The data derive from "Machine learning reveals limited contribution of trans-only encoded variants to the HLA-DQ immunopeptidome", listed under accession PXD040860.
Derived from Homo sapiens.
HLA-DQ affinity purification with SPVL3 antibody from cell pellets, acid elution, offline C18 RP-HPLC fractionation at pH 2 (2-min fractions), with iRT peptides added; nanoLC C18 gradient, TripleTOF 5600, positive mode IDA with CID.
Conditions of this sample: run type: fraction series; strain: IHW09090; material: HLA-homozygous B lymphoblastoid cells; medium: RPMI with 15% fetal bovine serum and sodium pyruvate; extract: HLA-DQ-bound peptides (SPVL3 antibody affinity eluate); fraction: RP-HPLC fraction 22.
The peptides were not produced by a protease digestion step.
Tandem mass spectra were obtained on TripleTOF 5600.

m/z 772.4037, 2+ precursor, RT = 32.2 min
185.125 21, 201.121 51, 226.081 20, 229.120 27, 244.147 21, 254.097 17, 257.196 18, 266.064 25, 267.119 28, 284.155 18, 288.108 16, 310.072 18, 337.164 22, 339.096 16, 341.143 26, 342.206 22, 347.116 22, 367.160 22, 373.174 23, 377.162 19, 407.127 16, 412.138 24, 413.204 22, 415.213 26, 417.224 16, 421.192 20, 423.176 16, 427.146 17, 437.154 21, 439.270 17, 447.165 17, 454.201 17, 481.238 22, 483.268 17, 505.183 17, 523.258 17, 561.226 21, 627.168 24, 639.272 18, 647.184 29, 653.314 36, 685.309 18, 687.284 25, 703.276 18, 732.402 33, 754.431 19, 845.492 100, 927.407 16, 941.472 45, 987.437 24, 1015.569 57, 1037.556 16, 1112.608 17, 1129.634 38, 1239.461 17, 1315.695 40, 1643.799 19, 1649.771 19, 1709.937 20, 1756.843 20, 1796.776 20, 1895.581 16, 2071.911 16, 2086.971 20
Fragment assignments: none made
Hits: no confident match
Precursor neutral mass: 1542.793 Da